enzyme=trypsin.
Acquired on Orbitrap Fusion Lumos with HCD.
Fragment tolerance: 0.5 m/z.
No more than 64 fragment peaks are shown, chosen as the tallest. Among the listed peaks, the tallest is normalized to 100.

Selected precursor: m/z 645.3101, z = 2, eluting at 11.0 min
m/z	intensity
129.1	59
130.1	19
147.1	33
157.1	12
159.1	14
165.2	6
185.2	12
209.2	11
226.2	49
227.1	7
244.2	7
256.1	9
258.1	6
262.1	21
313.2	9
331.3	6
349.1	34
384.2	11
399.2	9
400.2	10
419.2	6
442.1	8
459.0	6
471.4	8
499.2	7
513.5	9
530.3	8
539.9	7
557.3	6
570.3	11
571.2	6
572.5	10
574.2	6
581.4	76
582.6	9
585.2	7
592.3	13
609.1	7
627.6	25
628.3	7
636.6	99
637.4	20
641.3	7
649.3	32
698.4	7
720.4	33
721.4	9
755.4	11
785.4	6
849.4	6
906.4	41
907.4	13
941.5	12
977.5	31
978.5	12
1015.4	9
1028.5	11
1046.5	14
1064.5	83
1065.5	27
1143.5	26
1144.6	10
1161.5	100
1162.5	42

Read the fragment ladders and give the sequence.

The precursor m/z of 645.3101 at charge 2+ translates to a neutral mass of 1288.606 Da.

The y series is read from the C-terminus and starts from water plus a proton (19.018):
y1 147.1: +128.1 = K/Q
y2 262.1: +115.0 = D
y3 349.1: +87.0 = S
y5 592.3: +243.2 = possibly D + K/Q, or E + N, or G + W, or R + S
y6 649.3: +57.0 = G
y7 720.4: +71.1 = A
y8 849.4: +129.0 = E
y9 906.4: +57.0 = G
y10 977.5: +71.1 = A
y11 1064.5: +87.0 = S
y12 1161.5: +97.0 = P
Final y -> MH+: 128.1 = K/Q

b-ion ladder, read starting at the N-terminus, from a single proton (1.007):
b2 226.2: +225.2 = possibly K/Q + P
b3 313.2: +87.0 = S
b4 384.2: +71.0 = A
b 570.3: +186.1 = possibly W, or A + D, or E + G, or S + V
b 641.3: +71.0 = A
b 698.4: +57.1 = G
b 755.4: +57.0 = G
b 941.5: +186.1 = W
b 1028.5: +87.0 = S
b 1143.5: +115.0 = D
From the final b ion to the whole peptide (MH+ minus water): 128.1 = K/Q

The match is KPSAGEAGGWSDK (calculated mass 1288.605 Da). The masses do not tell K from Q, so that choice is not read from the ladders.

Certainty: 99%
Matched peaks: y1-H2O at 129.1; y1 at 147.1; Imm-W at 159.1; b2-NH3 at 209.2; b2 at 226.2; y2-H2O at 244.2; y2 at 262.1; b3 at 313.2; y3-H2O at 331.3; y3 at 349.1; b4 at 384.2; b10++ at 471.4; b6 at 570.3; b12++ or y12-H2O++ at 572.5; y5-H2O at 574.2; y12++ at 581.4; y5 at 592.3; prec-H2O++ at 636.6; b7 at 641.3; y6 at 649.3; b8 at 698.4; y7 at 720.4; y7 13C at 721.4; b9 at 755.4; y8 at 849.4; y9 at 906.4; y9 13C at 907.4; b10 at 941.5; y10 at 977.5; y10 13C at 978.5; b11 at 1028.5; y11-H2O at 1046.5; y11 at 1064.5; y11 13C at 1065.5; b12 at 1143.5; y12 at 1161.5; y12 13C at 1162.5